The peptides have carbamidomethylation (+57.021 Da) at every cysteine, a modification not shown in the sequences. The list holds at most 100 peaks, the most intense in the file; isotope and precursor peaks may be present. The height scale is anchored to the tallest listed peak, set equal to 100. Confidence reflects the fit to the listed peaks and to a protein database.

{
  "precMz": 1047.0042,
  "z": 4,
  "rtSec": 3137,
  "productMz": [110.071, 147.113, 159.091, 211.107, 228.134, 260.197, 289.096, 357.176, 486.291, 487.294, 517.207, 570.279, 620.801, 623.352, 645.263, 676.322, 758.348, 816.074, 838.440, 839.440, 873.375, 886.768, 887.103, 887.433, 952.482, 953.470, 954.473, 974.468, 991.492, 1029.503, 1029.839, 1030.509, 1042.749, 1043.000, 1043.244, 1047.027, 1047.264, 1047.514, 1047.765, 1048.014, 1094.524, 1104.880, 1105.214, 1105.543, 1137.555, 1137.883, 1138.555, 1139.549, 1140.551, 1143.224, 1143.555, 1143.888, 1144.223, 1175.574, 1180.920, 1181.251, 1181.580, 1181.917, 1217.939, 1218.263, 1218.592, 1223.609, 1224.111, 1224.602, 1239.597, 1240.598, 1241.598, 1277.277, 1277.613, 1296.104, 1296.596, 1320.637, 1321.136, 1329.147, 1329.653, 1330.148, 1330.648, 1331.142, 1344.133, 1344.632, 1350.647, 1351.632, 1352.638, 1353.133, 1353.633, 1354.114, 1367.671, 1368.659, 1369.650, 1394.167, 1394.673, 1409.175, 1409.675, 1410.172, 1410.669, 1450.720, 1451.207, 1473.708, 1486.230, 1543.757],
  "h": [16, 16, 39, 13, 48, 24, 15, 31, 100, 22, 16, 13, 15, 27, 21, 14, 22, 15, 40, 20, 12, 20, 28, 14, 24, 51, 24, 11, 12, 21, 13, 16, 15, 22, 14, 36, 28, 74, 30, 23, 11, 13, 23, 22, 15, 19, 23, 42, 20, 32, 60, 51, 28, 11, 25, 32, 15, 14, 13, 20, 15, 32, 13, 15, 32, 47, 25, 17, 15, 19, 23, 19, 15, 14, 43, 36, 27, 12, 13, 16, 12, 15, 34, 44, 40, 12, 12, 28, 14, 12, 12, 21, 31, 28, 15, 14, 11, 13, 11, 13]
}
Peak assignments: 110.071 -> immonium H, 147.113 -> y1, 159.091 -> immonium W, 211.107 -> b2-17, 228.134 -> b2, 260.197 -> y2, 289.096 -> int. CQ, 357.176 -> b3, 486.291 -> y4, 487.294 -> y4 isotope, 517.207 -> b4, 570.279 -> y9^2, 620.801 -> y10^2, 623.352 -> y5, 645.263 -> b5, 676.322 -> y11-17^2, 758.348 -> b6, 816.074 -> y21^3, 838.440 -> y7, 839.440 -> y7 isotope, 873.375 -> b7, 886.768 -> y23^3, 887.103 -> y23^3 isotope, 887.433 -> y23^3 2nd isotope, 953.470 -> y8, 954.473 -> y8 isotope, 1042.749 -> prec-17^4, 1043.000 -> prec-17^4 isotope, 1043.244 -> prec-17^4 2nd isotope, 1104.880 -> y29^3, 1105.214 -> y29^3 isotope, 1105.543 -> y29^3 2nd isotope, 1139.549 -> y9, 1140.551 -> y9 isotope, 1143.224 -> y30^3, 1143.555 -> y30^3 isotope, 1143.888 -> y30^3 2nd isotope, 1144.223 -> y30^3 3rd isotope, 1180.920 -> y31^3, 1181.251 -> y31^3 isotope, 1181.580 -> y31^3 2nd isotope, 1181.917 -> y31^3 3rd isotope, 1223.609 -> y21^2, 1224.111 -> y21^2 isotope, 1240.598 -> y10, 1241.598 -> y10 isotope, 1296.104 -> b23^2, 1296.596 -> b23^2 isotope, 1320.637 -> y23-18^2, 1321.136 -> y23-18^2 isotope, 1329.653 -> y23^2, 1330.148 -> y23^2 isotope, 1330.648 -> y23^2 2nd isotope, 1331.142 -> y23^2 3rd isotope, 1344.133 -> b24-17^2, 1344.632 -> b24-17^2 isotope, 1350.647 -> y11-18, 1351.632 -> y11-17, 1352.638 -> b24^2, 1353.133 -> b24^2 isotope, 1353.633 -> b24^2 2nd isotope, 1368.659 -> y11, 1394.167 -> y24^2, 1394.673 -> y24^2 isotope, 1409.175 -> b25^2, 1409.675 -> b25^2 isotope, 1410.172 -> b25^2 2nd isotope, 1410.669 -> b25^2 3rd isotope, 1450.720 -> y25^2, 1486.230 -> y26^2
Match: LNECQLN[Deamidated]NLNALEPDHRVESEGGLIQTWN[Deamidated]SQHPELK
Probability: 0.50
Also possible: LNECQLNNLN[Deamidated]ALEPDHRVESEGGLIQTWN[Deamidated]SQHPELK (confidence 0.35); LNECQLNN[Deamidated]LNALEPDHRVESEGGLIQTWN[Deamidated]SQHPELK (confidence 0.10)
Precursor neutral mass: 4183.988 Da

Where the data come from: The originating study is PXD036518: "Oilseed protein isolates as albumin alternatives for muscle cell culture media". Alkaline extraction (pH 12.5), acid precipitation (pH 4.5), resolubilization at pH 7.2, 3 kDa ultrafiltration; DTT/IAA, S-trap trypsin digestion; nanoLC C18 100-min gradient, Orbitrap Exploris 480 DDA. Digestion of the proteins employed trypsin. Mass spectrometer Orbitrap Exploris 480, fragmentation HCD.